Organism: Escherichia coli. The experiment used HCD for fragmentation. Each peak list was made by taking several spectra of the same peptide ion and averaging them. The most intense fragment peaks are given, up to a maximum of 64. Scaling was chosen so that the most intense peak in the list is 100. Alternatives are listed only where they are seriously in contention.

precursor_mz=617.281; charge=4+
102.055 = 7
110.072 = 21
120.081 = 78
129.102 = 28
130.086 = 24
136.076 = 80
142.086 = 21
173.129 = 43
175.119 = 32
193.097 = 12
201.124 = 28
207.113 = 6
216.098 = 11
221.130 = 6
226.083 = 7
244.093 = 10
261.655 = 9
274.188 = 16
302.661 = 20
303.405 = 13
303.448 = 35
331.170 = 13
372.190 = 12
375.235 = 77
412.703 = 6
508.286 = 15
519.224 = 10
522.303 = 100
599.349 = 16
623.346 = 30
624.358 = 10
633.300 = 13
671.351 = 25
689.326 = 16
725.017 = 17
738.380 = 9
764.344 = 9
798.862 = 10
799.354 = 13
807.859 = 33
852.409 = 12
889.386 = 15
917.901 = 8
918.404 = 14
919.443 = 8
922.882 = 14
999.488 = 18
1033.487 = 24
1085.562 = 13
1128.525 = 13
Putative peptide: NEKM[+15.9949]IGYSFDHEFNDTFTVR
Conf.: confident, 99%
Modified residues: oxidation on M4
Elemental formula: C109H156N28O36S
Calculated mass: 2465.0958 Da
Matched intensity: 70%
Bond coverage: 17 of 19
Residues whose order the peaks leave open: N1-E2, F9-D10
Peak annotations: 102.055 [imm E], 110.072 [imm H], 120.081 [imm F], 136.076 [imm Y], 173.129 [internal TV-CO], 175.119 [y(1)], 201.124 [internal TV], 216.098 [a(2)], 226.083 [b(2)-H2O], 244.093 [b(2)], 261.655 [y(4)^2+], 274.188 [y(2)], 372.190 [b(3)], 375.235 [y(3)], 519.224 [b(4)], 522.303 [y(4)], 623.346 [y(5)], 624.358 [y(5) M+1], 633.300 [y(10)^2+], 689.326 [b(6)], 738.380 [y(6)], 764.344 [y(12)^2+], 799.354 [b(13)-NH3^2+], 807.859 [b(13)^2+], 852.409 [b(7)], 889.386 [y(14)^2+], 917.901 [y(15)^2+], 918.404 [y(15)^2+ M+1], 999.488 [y(8)], 1128.525 [y(9)]